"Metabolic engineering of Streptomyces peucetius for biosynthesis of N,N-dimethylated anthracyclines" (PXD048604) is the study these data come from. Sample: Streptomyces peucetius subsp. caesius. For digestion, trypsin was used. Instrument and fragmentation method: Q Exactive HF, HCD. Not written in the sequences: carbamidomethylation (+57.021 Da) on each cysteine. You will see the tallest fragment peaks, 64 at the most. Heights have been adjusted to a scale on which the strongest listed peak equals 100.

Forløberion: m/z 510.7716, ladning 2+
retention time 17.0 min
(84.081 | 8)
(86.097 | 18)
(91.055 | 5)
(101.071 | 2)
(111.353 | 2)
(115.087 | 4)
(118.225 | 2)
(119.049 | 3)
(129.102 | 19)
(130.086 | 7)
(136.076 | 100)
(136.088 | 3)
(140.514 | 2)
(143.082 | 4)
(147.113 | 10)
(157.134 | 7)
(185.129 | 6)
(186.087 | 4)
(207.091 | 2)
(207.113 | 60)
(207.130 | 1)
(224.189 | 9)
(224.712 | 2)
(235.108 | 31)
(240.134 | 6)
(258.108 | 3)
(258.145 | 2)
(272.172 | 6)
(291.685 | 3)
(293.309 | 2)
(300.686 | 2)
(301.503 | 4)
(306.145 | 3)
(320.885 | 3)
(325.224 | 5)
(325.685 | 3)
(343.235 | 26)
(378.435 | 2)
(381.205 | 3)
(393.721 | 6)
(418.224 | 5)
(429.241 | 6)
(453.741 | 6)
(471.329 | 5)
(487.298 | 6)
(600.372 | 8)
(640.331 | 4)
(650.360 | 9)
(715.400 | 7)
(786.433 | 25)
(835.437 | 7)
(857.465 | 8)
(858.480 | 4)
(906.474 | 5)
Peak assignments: 136.076 [Imm-Y], 207.113 [a2], 235.108 [b2], 343.235 [y3], 786.433 [y7], 129.102 [y1-H2O], 147.113 [y1], 857.465 [y8], 600.372 [y5], 84.081 [Imm-K-NH3], 130.086 [y1-NH3], 715.400 [y6], 429.241 [y8 2+], 393.721 [y7 2+], 240.134 [internal EK-H2O], 471.329 [y4], 325.224 [y3-H2O], 115.087 [internal AA-CO], 143.082 [internal AA], 306.145 [b3], 291.685 [y5-H2O 2+], 258.108 [internal AAD], 300.686 [y5 2+], 258.145 [internal EK]
Top candidate: YAADEKPVK (confidence 0.99)
Share of listed intensity explained: 72%; Bonds covered: 7 of 8; Order not shown by the fragments: P7-V8
Looks chimeric with: IAGQYSKPR/2 at m/z 510.29, with 185.129 [b2], 272.172 [y2], 487.298 [y4], 650.360 [y5], 835.437 [y7], 906.474 [y8]